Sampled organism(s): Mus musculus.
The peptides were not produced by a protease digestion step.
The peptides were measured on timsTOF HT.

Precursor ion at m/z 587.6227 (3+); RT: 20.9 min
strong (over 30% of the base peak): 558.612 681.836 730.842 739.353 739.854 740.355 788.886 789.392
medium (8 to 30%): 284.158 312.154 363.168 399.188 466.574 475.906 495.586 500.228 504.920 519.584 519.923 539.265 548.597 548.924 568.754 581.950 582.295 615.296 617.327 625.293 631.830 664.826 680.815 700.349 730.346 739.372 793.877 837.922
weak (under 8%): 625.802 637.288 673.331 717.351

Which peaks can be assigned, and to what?
363.17 y3 +NMV, 500.23 y4 +H, 637.29 y5 +H, 568.75 y9++, 625.29 y10++ +I, 681.84 y11++ +I, 739.35 y12++ +D, 788.89 y13++ +V, 558.61 y14+++ +P, 284.16 b3 +SPV, 399.19 b4 +D, 673.33 y11-NH3++, 730.35 y12-H2O++, 730.84 y12-NH3++, 581.95 parent-NH3+++, 312.15 PVD internal, 739.85 y12++ M+1, 740.36 y12++ M+2, 789.39 y13++ M+1

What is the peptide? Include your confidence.
* SPVDIIDRNNHHNMV [99%]